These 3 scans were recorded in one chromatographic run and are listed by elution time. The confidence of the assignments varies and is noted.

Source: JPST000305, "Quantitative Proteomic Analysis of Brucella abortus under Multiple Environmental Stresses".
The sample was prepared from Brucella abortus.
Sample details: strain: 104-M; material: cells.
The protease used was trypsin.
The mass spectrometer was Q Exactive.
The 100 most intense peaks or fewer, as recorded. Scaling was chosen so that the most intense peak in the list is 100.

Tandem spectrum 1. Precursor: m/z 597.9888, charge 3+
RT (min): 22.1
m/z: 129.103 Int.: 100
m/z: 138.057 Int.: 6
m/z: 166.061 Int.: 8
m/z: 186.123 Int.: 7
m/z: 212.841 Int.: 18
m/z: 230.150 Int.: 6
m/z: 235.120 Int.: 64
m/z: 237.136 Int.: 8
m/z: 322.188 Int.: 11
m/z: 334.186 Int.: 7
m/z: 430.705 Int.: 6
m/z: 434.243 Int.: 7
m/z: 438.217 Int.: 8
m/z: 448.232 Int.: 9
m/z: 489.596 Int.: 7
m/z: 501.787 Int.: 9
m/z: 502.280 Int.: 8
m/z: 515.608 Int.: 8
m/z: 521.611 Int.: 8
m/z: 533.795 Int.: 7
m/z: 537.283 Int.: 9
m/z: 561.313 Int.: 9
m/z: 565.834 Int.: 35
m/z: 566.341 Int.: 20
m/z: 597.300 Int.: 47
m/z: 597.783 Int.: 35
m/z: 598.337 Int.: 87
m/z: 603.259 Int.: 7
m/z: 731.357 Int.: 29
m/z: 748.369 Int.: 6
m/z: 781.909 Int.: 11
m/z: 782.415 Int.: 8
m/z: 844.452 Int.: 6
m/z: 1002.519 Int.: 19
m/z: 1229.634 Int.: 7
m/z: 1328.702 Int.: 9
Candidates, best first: {"(ac)-MTM(ox)ITDSLAVVLQRR": 0.15, "(ac)-M(ox)TMITDSLAVVLQRR": 0.15, "none of these": 0.70}
Neutral mass: 1790.945 Da
Fragment assignments for the leading candidate: no ion series assigned

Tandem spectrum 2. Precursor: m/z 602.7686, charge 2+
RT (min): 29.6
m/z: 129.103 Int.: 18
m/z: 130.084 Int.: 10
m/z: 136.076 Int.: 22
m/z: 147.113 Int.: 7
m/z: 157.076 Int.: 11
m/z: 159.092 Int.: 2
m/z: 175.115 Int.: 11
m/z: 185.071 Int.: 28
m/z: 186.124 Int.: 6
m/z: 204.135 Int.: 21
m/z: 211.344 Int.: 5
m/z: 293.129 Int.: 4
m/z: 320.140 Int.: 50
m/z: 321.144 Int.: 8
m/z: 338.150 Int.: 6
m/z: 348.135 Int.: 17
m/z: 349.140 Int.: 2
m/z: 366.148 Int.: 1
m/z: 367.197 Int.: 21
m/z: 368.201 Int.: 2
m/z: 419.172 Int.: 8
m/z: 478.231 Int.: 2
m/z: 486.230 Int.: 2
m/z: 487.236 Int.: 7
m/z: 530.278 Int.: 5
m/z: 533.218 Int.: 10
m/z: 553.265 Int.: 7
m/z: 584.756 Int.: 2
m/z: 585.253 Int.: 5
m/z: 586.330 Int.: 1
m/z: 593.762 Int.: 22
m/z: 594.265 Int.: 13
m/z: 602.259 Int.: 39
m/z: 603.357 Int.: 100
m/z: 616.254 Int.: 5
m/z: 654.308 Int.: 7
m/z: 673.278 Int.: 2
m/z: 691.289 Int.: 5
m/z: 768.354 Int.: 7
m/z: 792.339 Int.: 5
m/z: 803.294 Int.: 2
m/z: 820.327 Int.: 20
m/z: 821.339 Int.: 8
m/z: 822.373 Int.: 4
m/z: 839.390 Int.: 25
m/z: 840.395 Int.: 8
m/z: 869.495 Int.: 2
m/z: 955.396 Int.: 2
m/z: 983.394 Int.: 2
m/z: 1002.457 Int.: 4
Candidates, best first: {"YMADNYKDGK": 0.30, "none of these": 0.70}
Neutral mass: 1203.523 Da
Fragment assignments:
y1+: 147.113
y2+: 204.135
y7+: 839.390
b3+: 366.148
y1-H2O+: 129.103
y2-H2O+: 186.124
y7-NH3+: 822.373
b3-H2O+: 348.135
b8-H2O+: 983.394
a3+: 338.150
p-H2O++: 593.762
immonium Y: 136.076
b3-H2O+ isotope: 349.140
p-H2O++ isotope: 594.265
y7+ isotope: 840.395

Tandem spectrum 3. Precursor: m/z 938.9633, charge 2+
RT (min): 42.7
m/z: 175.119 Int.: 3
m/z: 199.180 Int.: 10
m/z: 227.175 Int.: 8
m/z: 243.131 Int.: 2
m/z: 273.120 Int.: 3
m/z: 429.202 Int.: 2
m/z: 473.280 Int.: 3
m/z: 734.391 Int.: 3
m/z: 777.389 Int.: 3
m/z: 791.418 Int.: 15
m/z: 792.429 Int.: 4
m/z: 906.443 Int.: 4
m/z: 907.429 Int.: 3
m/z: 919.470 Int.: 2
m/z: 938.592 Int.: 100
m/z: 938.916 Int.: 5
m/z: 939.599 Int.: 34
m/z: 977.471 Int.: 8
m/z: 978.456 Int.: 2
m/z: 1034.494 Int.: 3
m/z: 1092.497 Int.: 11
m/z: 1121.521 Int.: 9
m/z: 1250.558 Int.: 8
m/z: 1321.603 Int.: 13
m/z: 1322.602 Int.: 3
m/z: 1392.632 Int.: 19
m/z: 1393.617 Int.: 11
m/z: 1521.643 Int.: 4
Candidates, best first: no confident match
Neutral mass: 1875.912 Da